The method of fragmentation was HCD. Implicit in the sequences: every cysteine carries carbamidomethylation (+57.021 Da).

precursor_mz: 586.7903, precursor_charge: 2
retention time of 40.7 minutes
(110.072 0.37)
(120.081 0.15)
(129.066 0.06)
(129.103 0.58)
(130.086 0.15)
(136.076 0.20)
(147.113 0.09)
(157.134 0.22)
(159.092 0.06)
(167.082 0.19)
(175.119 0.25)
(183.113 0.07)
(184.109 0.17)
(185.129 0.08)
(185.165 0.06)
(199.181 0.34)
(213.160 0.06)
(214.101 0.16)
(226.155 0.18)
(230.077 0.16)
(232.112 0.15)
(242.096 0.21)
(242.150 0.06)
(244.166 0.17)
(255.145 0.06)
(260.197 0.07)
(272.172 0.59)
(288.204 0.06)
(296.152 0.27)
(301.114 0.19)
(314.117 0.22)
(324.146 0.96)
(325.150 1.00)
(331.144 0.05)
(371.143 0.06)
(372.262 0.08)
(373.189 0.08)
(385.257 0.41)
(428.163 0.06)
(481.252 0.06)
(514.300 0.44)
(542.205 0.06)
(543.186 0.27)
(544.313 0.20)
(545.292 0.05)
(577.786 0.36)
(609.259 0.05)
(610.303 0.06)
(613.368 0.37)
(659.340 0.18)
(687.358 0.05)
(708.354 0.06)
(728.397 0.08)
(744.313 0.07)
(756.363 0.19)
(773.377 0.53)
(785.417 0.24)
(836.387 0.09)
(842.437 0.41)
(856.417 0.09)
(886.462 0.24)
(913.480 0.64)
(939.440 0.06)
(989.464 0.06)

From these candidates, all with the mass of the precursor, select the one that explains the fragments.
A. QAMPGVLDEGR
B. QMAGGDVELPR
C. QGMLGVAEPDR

The answer is B. A count of matched b and y ions gives 4 for A, 10 for B and 1 for C.

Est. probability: 99%
Marked peaks: 175.119 [y1] | 272.172 [y2] | 385.257 [y3] | 514.300 [y4] | 613.368 [y5] | 728.397 [y6] | 785.417 [y7] | 842.437 [y8] | 913.480 [y9] | 331.144 [b3] | 255.145 [y2-NH3] | 242.096 [b2-H2O] | 314.117 [b3-NH3] | 371.143 [b4-NH3] | 428.163 [b5-NH3] | 542.205 [b6-H2O] | 543.186 [b6-NH3] | 232.112 [a2] | 577.786 [p-H2O++] | 230.077 [int(GGD)] | 301.114 [int(AGGD)]